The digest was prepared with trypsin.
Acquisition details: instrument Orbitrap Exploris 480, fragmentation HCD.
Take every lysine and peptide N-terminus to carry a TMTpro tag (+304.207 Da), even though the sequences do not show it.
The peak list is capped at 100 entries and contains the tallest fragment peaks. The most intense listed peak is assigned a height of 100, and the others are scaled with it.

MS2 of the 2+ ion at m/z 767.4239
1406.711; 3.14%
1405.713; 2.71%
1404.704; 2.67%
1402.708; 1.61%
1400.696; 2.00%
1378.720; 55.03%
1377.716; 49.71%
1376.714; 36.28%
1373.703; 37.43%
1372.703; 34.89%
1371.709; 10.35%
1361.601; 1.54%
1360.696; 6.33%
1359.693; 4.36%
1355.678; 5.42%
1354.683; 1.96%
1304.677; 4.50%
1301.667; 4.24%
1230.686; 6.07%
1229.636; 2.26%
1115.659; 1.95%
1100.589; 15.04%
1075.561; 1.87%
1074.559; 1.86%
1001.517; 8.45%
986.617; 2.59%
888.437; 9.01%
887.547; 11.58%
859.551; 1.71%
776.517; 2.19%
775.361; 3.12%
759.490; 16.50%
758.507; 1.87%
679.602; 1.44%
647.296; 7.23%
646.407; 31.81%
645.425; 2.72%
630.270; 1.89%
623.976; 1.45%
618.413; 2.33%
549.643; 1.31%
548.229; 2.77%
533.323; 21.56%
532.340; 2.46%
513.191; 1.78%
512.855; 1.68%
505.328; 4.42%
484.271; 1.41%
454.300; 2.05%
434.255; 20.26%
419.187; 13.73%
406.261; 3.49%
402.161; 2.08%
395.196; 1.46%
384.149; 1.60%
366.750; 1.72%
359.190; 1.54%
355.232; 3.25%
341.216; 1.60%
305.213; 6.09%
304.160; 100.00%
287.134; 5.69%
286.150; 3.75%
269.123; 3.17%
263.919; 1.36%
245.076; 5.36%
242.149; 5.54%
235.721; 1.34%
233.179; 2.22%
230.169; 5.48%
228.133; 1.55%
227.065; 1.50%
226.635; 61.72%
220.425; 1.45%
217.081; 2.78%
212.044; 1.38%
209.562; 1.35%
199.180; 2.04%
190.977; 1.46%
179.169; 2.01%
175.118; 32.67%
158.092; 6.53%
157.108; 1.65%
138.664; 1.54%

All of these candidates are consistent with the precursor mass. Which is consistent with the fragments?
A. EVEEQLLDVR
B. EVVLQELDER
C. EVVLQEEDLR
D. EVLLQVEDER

Candidate D. The b and y ions that match come to 6 for A, 11 for B, 7 for C and 17 for D.

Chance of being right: 99%
Fragment annotation:
y1: 175.118
y2: 304.160
y3: 419.187
y4: 548.229
y5: 647.296
y6: 775.361
y7: 888.437
y8: 1001.517
y9: 1100.589
b1: 434.255
b2: 533.323
b3: 646.407
b4: 759.490
b5: 887.547
b6: 986.617
b7: 1115.659
b8: 1230.686
y1-H2O: 157.108
y1-NH3: 158.092
y2-H2O: 286.150
y2-NH3: 287.134
y3-NH3: 402.161
y5-NH3: 630.270
a1: 406.261
a2: 505.328
a3: 618.413
a5: 859.551
int(ED-CO): 217.081
int(ED-H2O): 227.065
int(QV): 228.133
int(LQ): 242.149
int(ED): 245.076
int(LQV): 341.216
int(LLQ): 355.232
int(VLLQ): 454.300
whole tag: 305.213